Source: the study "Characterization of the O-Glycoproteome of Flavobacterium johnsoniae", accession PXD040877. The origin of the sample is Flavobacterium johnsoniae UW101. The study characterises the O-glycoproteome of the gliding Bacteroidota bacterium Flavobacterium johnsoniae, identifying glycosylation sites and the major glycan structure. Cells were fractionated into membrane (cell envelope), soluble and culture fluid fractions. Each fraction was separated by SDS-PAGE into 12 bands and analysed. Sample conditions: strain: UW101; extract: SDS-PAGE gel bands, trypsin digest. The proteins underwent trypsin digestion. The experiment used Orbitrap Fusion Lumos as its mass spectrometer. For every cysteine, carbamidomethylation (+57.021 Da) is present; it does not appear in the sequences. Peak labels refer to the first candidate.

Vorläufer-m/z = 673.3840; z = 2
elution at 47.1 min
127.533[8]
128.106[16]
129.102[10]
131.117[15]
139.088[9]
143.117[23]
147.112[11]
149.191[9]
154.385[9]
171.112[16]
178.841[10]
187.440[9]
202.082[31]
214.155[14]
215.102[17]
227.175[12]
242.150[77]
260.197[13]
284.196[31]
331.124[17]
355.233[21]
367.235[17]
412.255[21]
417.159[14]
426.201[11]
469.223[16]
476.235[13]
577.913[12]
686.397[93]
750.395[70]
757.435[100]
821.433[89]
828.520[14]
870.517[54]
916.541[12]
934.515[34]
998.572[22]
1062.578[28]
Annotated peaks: {"y7-CH4SO": 757.44, "y6-CH4SO": 686.40, "y7": 821.43, "y6": 750.40, "y8-CH4SO": 870.52, "y8": 934.52, "b3": 284.20, "y9": 1062.58, "a2": 143.12, "y9-CH4SO": 998.57, "int. IIQ": 355.23, "b4": 412.26, "y3": 469.22, "b2": 171.11}
Top hit: GIIQIAPLAFM[Oxidation]R
Confidence in the match: high
Monoisotopic mass: 1344.7588 Da; Mass error: -4.0 ppm; Intensity explained: 62%; Cleavages seen: 6 of 11; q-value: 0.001; Measured neutral mass: 1344.753 Da